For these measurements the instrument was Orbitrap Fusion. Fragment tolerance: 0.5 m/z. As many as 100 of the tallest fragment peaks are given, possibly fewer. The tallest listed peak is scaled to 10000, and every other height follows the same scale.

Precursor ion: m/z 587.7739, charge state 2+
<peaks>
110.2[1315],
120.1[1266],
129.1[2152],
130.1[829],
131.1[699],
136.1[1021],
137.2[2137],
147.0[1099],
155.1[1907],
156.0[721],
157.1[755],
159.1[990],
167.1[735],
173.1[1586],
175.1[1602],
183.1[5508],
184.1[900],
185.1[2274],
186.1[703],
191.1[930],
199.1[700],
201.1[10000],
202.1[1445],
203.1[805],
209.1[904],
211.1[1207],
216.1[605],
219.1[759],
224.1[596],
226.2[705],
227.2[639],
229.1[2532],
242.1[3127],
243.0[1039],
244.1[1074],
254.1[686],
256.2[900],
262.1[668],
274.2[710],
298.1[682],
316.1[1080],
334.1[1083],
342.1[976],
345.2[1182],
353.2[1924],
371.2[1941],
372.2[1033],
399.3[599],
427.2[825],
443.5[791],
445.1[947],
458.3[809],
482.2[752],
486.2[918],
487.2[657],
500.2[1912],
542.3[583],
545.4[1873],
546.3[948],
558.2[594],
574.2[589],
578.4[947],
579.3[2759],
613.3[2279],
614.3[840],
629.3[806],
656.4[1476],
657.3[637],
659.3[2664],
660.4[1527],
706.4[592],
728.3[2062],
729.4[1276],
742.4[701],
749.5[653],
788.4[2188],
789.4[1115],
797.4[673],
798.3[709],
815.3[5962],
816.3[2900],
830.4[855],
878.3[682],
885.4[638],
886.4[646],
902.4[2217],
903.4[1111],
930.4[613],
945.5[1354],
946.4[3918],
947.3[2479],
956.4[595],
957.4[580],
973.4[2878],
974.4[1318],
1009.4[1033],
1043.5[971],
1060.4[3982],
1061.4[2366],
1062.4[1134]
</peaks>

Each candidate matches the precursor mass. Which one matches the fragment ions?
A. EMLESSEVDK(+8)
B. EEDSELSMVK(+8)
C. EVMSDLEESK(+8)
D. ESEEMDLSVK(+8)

Candidate C, EVMSDLEESK(+8). Matched ions (b and y): 1 for A, 3 for B, 9 for C and 2 for D.

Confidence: firm, 99%
Peak labels: 155.1 y1, 242.1 y2, 371.2 y3, 500.2 y4, 613.3 y5, 728.3 y6, 815.3 y7, 946.4 y8, 229.1 b2, 224.1 y2-H2O, 353.2 y3-H2O, 482.2 y4-H2O, 797.4 y7-H2O, 798.3 y7-NH3, 211.1 b2-H2O, 342.1 b3-H2O, 201.1 a2, 614.3 y5 13C, 729.4 y6 13C, 816.3 y7 13C, 947.3 y8 13C